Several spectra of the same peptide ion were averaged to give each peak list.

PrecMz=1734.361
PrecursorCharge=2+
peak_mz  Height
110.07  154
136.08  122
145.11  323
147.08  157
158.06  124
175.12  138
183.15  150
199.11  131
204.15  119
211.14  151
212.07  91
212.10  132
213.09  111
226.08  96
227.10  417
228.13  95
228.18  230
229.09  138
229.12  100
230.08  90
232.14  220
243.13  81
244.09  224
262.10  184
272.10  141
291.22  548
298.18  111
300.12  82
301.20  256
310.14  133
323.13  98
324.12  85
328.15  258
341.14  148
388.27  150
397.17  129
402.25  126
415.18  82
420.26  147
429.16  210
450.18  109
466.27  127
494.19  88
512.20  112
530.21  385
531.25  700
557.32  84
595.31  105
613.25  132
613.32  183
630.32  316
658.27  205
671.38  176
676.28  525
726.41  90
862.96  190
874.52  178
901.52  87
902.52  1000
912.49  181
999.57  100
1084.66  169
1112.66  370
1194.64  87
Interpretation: [iTRAQ4plex]-SPSDVK[iTRAQ4plex]PLPSPDTDVPLSSVEIENPETSDQ
Conf.: fairly confident, 90%
PTMs: an iTRAQ 4-plex tag on the N-terminus and an iTRAQ 4-plex tag on K6
Theoretical neutral mass: 3466.7083 Da
Backbone bonds with an ion: 11 of 29
Peak labels: 145.11 -> whole tag, 147.08 -> y1, 204.15 -> a1, 232.14 -> b1, 244.09 -> y2-H2O, 262.10 -> y2, 298.18 -> LPS internal, 300.12 -> PSD internal, 301.20 -> a2, 310.14 -> PET-H2O internal, 323.13 -> ENP-H2O internal, 328.15 -> PET internal, 341.14 -> ENP internal, 397.17 -> PSPD internal, 415.18 -> PETS internal, 429.16 -> PDTD internal, 450.18 -> y4, 530.21 -> PETSD internal, 531.25 -> b4, 613.25 -> PSPDTD internal, 613.32 -> PLSSVE internal, 630.32 -> b5, 658.27 -> y6-H2O, 671.38 -> PSDVK[iTRAQ4plex] internal, 676.28 -> y6, 874.52 -> a6, 902.52 -> b6, 912.49 -> b15++, 999.57 -> b7, 1084.66 -> a8, 1112.66 -> b8

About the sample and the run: The sample was sourced from Plasmodium falciparum. Fragmentation = HCD.